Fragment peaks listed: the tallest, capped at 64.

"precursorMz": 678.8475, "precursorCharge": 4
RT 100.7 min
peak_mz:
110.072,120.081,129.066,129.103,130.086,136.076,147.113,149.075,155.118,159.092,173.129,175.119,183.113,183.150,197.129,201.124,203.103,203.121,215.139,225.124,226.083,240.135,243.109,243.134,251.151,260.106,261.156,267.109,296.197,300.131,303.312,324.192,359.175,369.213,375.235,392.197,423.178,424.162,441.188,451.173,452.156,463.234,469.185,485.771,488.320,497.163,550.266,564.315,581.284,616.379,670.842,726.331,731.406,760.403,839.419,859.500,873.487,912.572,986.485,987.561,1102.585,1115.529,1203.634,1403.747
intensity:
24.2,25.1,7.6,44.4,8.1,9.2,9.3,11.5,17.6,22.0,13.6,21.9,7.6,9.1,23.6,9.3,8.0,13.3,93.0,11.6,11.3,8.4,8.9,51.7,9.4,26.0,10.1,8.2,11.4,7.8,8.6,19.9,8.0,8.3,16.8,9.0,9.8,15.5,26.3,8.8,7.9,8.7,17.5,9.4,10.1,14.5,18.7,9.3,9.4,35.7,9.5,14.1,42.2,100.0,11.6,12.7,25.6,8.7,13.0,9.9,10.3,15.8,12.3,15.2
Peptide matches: {"ELVMQVDDEHLSLTDQKDQLSLR": "very strong"}
Modified residues: none
Chemical formula: C114H190N32O42S
Monoisotopic mass: 2711.3436 Da
Intensity explained: 38%
Bonds covered: 11 of 22
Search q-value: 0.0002
From protein: Cingulin-like protein 1 (Cgnl1, Q6AW69)
Protein positions: 1181-1203
Stretches of unproven order: E1-L2, V3-L11, S12-L13, S21-L22
Ions assigned:
110.072: imm(H)
175.119: y1
215.139: a2
225.124: b2-H2O
243.134: b2
324.192: b3-H2O
359.175: internal VMQ
375.235: y3
485.771: y8-NH3 2+
488.320: y4
497.163: internal DDEH
616.379: y5
731.406: y6
859.500: y7
987.561: y8
1102.585: y9
1203.634: y10
1403.747: y12

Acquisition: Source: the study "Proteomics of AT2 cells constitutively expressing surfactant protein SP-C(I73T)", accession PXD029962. Organism(s): Mus musculus. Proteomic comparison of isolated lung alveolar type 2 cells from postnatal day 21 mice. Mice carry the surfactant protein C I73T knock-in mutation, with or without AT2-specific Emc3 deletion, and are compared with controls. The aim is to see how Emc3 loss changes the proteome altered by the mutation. Recorded for this sample: strain: C57BL/6J; material: isolated lung alveolar type 2 cells; genotype: Sftpc I73T knock-in with Emc3 deletion in AT2 cells (I73T/CreERT;Emc3 flox/flox). Digest: trypsin. The fragmentation method was HCD, and the measurements were made on Q Exactive HF.